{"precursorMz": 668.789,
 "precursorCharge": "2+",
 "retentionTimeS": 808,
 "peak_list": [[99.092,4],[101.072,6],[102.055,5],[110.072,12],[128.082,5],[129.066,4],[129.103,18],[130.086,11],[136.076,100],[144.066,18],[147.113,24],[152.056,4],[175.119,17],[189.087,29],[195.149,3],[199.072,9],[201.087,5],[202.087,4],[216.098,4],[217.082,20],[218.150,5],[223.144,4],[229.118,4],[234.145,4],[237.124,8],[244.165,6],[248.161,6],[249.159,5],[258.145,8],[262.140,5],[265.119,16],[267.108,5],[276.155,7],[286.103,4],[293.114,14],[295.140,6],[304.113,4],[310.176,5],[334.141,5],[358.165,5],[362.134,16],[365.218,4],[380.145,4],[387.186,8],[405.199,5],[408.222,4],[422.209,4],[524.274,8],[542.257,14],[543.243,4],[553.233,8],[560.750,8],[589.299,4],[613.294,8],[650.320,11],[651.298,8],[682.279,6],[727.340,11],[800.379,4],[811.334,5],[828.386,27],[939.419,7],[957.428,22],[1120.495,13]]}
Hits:
1) DTYETNAHEEK 99%
Modifications: none
Elemental formula: C55H81N15O24
Matched intensity: 68%
Cleavages seen: 9 of 10
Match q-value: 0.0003
Protein's organism: Caenorhabditis elegans
Order taken from the database: D1-T2
Fragment assignments: 102.055 (Imm-E) | 110.072 (Imm-H) | 129.103 (y1-H2O) | 130.086 (y1-NH3) | 136.076 (Imm-Y) | 147.113 (y1) | 189.087 (a2) | 199.072 (b2-H2O) | 216.098 (int. TN) | 217.082 (b2) | 237.124 (int. TY-CO) | 258.145 (y2-H2O) | 265.119 (int. TY) | 267.108 (int. HE) | 276.155 (y2) | 293.114 (int. YE) | 362.134 (b3-H2O) | 380.145 (b3) | 387.186 (y3-H2O) | 405.199 (y3) | 542.257 (y4) | 560.750 (y9²⁺) | 613.294 (y5) | 727.340 (y6) | 828.386 (y7) | 939.419 (y8-H2O) | 957.428 (y8) | 1120.495 (y9)

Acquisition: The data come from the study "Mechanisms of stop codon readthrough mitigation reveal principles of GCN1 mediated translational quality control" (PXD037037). Species in the dataset: Caenorhabditis elegans and Homo sapiens. The digestion used trypsin. Instrument and fragmentation method: Q Exactive HF, HCD.